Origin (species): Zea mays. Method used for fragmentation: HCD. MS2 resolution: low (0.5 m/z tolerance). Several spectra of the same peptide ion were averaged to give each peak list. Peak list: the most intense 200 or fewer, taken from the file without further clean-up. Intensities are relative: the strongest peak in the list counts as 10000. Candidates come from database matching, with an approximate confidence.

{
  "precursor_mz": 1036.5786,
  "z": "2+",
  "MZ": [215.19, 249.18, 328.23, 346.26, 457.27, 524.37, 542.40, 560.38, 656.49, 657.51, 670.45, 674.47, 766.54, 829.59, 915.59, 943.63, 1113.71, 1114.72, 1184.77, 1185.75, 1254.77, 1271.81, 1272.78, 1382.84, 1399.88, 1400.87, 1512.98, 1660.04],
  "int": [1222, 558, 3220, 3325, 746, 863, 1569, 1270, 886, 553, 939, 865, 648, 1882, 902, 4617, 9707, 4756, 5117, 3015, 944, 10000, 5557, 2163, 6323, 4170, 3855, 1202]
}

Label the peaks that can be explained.
829.59 y7 | 943.63 y8 +N | 1113.71 y10 +GL | 1184.77 y11 +A | 1271.81 y12 +S | 1399.88 y13 +Q | 1512.98 y14 +L | 1660.04 y15 +F | 215.19 b2 +IT | 560.38 b5 +PTF | 1254.77 y12-NH3 | 1382.84 y13-NH3 | 542.40 b5-H2O | 656.49 b6-NH3 | 1114.72 y10 isotope | 1185.75 y11 isotope | 1272.78 y12 isotope | 1400.87 y13 isotope

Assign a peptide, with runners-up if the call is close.
ITPTFLQSAGLNVNQVLTR
Match confidence: confident

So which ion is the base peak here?
m/z 1271.81 is labelled y12, which refers to the last 12 residues (SAGLNVNQVLTR), charge 1+.

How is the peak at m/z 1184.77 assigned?
The peak at m/z 1184.77 is y11: the last 11 residues (AGLNVNQVLTR), charge 1+.

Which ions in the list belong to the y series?
y7, y8, y10, y11, y12, y13, y14 and y15.

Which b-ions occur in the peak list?
b2 and b5.